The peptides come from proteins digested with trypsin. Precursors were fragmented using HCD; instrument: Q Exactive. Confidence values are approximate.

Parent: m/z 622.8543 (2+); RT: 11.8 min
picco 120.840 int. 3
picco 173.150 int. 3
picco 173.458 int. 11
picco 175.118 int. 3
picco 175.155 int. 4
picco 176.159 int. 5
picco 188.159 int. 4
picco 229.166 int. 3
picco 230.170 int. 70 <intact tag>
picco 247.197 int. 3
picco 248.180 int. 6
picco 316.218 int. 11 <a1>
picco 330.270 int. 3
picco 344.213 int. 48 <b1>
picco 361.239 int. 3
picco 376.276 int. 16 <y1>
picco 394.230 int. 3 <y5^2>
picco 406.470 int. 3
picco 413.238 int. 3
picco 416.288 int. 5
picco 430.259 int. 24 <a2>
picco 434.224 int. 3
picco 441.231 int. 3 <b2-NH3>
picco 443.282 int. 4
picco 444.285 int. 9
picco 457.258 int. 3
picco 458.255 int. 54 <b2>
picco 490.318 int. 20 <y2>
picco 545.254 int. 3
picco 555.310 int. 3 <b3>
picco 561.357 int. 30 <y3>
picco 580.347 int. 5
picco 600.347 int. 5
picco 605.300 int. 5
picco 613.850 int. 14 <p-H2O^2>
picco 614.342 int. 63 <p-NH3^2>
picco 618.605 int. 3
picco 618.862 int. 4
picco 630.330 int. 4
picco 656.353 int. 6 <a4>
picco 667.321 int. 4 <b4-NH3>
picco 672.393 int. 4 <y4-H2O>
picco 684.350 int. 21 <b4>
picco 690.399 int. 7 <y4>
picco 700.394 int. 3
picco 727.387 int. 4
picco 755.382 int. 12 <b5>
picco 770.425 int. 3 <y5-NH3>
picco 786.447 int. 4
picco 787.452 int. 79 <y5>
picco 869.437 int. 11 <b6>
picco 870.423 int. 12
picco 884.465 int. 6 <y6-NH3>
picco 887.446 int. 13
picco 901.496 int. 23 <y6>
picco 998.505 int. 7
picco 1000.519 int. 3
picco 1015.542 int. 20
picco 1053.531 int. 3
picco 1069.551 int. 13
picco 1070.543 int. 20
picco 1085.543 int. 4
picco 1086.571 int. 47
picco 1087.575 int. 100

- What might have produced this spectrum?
  [TMT6plex]-NNPEANK[TMT6plex] - 0.99